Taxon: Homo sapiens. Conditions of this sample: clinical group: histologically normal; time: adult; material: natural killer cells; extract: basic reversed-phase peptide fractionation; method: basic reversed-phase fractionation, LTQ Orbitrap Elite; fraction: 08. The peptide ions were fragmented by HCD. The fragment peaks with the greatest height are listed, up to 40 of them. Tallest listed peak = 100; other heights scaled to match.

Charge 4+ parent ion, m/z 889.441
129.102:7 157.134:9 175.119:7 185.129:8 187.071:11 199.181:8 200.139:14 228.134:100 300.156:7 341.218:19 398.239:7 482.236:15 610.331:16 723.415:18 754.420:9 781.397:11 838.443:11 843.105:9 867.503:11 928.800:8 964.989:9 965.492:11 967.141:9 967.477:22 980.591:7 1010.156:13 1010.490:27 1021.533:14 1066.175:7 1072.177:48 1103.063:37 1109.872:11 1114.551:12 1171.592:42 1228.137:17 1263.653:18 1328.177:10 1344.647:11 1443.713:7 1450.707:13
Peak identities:
y1 +R	175.12
y4 +SGY	482.24
y5 +K	610.33
y6 +I	723.42
y7 +D	838.44
y8 +E	967.48
y9 +F	1114.55
y11 +TE	1344.65
y12 +V	1443.71
y16²⁺	964.99
y17²⁺ +L	1021.53
y18²⁺ +Y	1103.06
y19²⁺ +H	1171.59
y19³⁺	781.40
y20²⁺ +L	1228.14
y21²⁺ +A	1263.65
y22²⁺ +E	1328.18
y23³⁺ +E	928.80
y24³⁺ +D	967.14
y25³⁺ +E	1010.16
y27³⁺ +GE	1072.18
y28³⁺ +L	1109.87
b2 +[Carbamyl]-AL	228.13
b3 +L	341.22
b4 +G	398.24
a2	200.14
int. AL-CO	157.13
int. AL	185.13
int. GE	187.07
int. LGE	300.16
y16²⁺+i	965.49
y25³⁺+i	1010.49
Best candidate: [Carbamyl]-ALLGEEDEEALHYLTRVEVTEFEDIKSGYR (prob. 99%)
Mods: carbamylation on the N-terminus
Matched intensity: 89%
Protein: Protein SET (SET, Q01105)
Residues: 107-136